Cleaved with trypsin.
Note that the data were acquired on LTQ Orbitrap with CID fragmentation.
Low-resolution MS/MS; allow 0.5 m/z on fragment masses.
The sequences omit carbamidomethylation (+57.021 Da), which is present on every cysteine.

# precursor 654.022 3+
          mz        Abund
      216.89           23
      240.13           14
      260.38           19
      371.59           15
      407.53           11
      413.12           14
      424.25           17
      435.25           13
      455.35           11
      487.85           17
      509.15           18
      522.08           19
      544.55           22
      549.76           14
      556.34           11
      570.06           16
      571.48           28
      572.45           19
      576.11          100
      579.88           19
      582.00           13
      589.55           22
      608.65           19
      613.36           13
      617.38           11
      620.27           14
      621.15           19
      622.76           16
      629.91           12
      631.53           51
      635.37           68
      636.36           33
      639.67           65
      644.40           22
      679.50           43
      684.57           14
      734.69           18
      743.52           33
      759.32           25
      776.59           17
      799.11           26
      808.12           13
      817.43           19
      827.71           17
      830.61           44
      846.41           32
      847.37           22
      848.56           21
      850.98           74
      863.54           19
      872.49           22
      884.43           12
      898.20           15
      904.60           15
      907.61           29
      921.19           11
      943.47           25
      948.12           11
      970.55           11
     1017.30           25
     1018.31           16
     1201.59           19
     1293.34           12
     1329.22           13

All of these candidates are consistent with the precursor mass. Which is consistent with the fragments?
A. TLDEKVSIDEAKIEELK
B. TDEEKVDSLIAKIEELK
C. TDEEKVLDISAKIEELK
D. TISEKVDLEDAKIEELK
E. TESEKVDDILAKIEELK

Answer: B

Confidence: 99%
Fragment ions:
- y5, 631.53
- y6 +K, 759.32
- y7 +A, 830.61
- y8 +I, 943.47
- y11++ +DSL, 629.91
- y12++ +V, 679.50
- y13++ +K, 743.52
- y14++ +E, 808.12
- y15++ +E, 872.49
- y15+++, 582.00
- b2 +TD, 216.89
- b7, 817.43
- b9 +SL, 1017.30
- b9++, 509.15
- b11 +IA, 1201.59
- b15++, 850.98
- b16++ +L, 907.61
- b9 M+1, 1018.31